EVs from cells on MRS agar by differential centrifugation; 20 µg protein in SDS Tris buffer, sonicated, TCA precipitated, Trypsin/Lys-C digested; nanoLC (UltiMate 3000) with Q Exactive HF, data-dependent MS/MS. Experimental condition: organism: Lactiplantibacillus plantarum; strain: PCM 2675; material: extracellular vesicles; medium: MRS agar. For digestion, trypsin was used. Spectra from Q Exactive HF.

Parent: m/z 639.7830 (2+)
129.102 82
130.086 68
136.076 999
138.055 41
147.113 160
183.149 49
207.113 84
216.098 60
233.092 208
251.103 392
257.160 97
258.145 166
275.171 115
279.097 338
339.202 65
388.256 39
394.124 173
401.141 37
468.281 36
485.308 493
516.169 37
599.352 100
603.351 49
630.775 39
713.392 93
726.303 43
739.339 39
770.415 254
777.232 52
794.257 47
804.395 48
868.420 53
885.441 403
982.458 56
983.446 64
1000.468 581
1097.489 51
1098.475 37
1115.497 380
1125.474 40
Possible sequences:
1. YDDN[Deamidated]GNNPIQK (99%)
Mods: deamidation on N4
Formula: C53H79N15O22
Mass error: -0.8 ppm
Matched intensity: 89%
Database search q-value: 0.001
Observed mass: 1277.551 Da
Residues the ladder does not order: none
Identified fragments:
129.102 82 y1-H2O+
130.086 68 y1-NH3+
136.076 999 imm(Y)
138.055 41 none
147.113 160 y1+
183.149 49 none
207.113 84 none
216.098 60 none
233.092 208 none
251.103 392 a2+
257.160 97 y2-H2O+
258.145 166 y2-NH3+
275.171 115 y2+
279.097 338 b2+
339.202 65 int(PIQ)
388.256 39 y3+
394.124 173 b3+
401.141 37 int(N[Deamidated]GNN)
468.281 36 y4-NH3+
485.308 493 y4+
516.169 37 none
599.352 100 y5+
603.351 49 none
630.775 39 prec-H2O++
713.392 93 y6+
726.303 43 none
739.339 39 none
770.415 254 y7+
777.232 52 b7-NH3+
794.257 47 b7+
804.395 48 none
868.420 53 y8-NH3+
885.441 403 y8+
982.458 56 y9-H2O+
983.446 64 y9-NH3+
1000.468 581 y9+
1097.489 51 y10-H2O+
1098.475 37 y10-NH3+
1115.497 380 y10+
1125.474 40 none